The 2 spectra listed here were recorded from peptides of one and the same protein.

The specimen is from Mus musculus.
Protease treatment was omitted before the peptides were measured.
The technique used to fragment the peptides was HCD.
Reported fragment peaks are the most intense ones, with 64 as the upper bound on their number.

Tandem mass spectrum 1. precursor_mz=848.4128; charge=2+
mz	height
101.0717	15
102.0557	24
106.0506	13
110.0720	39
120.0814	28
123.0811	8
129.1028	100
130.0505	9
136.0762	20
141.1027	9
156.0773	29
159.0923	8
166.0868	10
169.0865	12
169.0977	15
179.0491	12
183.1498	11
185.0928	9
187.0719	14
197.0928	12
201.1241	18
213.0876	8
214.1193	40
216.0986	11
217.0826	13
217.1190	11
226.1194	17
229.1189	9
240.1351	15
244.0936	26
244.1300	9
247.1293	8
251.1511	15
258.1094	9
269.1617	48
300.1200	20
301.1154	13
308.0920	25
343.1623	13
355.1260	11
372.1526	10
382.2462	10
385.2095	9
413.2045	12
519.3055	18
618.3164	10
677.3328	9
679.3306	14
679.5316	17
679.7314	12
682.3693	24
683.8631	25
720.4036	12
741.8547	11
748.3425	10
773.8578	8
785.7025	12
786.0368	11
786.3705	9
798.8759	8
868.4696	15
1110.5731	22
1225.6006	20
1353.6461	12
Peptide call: VNEGADGGQSVYHIHL (prob. 0.99)
Interpreted peaks:
269.1617	y2
214.1193	b2
110.0720	H immonium
244.0936	internal GAD
682.3693	y5
102.0557	E immonium
1110.5731	y10
136.0762	Y immonium
1225.6006	y11
519.3055	y4
101.0717	Q immonium
868.4696	y7
251.1511	y2-H2O
343.1623	b3
301.1154	internal NEG
197.0928	b2-NH3
741.8547	y14²⁺
372.1526	internal NEGA
382.2462	y3
258.1094	internal EGA
677.3328	y13²⁺
773.8578	b15-H2O²⁺
798.8759	y15²⁺

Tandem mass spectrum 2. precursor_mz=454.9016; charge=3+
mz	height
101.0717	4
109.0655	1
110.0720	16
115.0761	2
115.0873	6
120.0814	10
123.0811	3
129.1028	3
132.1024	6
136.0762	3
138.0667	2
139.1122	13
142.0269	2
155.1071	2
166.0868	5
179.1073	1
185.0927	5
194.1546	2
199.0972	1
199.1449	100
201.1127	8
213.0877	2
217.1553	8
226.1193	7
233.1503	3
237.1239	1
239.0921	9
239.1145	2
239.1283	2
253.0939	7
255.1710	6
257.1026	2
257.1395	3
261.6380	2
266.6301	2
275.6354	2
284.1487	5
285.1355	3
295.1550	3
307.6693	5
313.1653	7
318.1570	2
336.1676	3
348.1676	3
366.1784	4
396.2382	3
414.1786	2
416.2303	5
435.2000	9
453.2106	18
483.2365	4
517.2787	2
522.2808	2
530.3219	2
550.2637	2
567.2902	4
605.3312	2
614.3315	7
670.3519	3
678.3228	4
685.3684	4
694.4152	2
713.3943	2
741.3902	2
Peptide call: HDISPQAPTHFL (prob. 0.99)
Interpreted peaks:
453.2106	b4
110.0720	H immonium
120.0814	F immonium
435.2000	b4-H2O
614.3315	y5
253.0939	b2
132.1024	y1
307.6693	y5²⁺
416.2303	y3
678.3228	b6
483.2365	internal PTHF
366.1784	b3
101.0717	Q immonium
685.3684	y6
336.1676	internal PTH
348.1676	b3-H2O
318.1570	internal PTH-H2O
266.6301	b5-H2O²⁺
517.2787	y4
550.2637	b5
275.6354	b5²⁺

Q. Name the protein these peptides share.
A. Adenosine 5'-monophosphoramidase HINT1 (Hint1, P70349).

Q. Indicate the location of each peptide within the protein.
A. HDISPQAPTHFL (42-53), VNEGADGGQSVYHIHL (98-113).

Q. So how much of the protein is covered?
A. 28 out of 126 residues (22%).